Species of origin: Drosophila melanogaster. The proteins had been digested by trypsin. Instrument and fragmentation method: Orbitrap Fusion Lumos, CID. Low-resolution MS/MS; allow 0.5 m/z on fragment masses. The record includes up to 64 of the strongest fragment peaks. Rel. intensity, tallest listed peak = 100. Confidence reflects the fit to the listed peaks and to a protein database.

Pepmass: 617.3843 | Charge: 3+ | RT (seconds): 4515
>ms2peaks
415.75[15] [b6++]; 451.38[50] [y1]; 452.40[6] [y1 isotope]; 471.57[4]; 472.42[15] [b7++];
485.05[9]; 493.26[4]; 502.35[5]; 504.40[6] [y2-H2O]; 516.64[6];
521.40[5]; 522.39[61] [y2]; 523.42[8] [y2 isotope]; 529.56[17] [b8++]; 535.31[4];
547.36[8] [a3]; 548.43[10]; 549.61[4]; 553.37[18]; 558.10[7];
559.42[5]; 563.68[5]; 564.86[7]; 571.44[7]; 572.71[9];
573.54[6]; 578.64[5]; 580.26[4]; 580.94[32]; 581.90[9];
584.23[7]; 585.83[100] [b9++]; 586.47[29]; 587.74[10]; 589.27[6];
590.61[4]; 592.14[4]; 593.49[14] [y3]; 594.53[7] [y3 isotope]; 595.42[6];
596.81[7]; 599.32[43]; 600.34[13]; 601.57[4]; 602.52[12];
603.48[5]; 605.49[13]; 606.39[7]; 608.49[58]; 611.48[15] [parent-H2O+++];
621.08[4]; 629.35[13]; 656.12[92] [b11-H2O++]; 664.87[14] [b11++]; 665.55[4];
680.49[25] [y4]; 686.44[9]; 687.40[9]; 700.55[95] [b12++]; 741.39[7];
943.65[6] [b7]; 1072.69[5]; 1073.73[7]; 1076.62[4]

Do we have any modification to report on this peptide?
Affirmative: a TMTpro tag on the N-terminus and a TMTpro tag on K13.

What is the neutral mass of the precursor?
A neutral mass of 1849.131 Da follows from (m/z − 1.00728) × 3.

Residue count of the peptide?
The peptide is 13 residues long.

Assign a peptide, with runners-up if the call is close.
[TMTpro]-AAQALAINISAAK[TMTpro], high

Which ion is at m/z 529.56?
At m/z 529.56: b8++, corresponding to the first 8 residues (AAQALAIN), charge 2+.